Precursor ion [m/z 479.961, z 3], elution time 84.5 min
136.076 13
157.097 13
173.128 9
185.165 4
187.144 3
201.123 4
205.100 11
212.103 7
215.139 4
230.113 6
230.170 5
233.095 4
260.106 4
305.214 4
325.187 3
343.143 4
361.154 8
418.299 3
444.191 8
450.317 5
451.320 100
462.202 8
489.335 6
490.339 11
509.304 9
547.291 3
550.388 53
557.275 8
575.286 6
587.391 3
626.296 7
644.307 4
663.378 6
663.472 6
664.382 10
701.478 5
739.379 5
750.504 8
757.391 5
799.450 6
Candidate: TMQTLLSLVK(tmtpro) [99%]
Modifications: a TMTpro tag on K10
Molecular formula: C58[13C]7H117N13[15N]2O18S
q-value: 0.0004
Order taken from the database: T1-M2
What each peak is: y1 at 451.320; y2 at 550.388; a2 at 205.100; int(LS-CO) at 173.128; b5-H2O at 557.275; b4 at 462.202; b4-H2O at 444.191; b3 at 361.154; y4 at 750.504; int(QT-H2O) at 212.103; b5 at 575.286; y3 at 663.472; int(QT) at 230.113; b7-H2O at 757.391; whole tag at 305.214; b2 at 233.095; int(LS) at 201.123; int(TL) at 215.139; int(MQ) at 260.106; b3-H2O at 343.143; a5 at 547.291; int(TL-CO) at 187.144

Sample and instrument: Derived from Rattus norvegicus. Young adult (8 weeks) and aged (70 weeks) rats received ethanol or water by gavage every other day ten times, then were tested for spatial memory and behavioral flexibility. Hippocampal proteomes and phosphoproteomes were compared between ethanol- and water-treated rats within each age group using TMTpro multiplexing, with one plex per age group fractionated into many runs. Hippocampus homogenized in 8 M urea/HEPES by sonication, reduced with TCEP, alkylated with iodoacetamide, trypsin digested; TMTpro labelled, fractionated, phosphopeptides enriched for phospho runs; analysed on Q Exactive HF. The sample: material: hippocampus; time: young adult (8 weeks old at start); tmt mix: ethanol gavage and water gavage rats; fraction: 16. Protein digestion was performed with trypsin. Mass spectrometer: Q Exactive HF.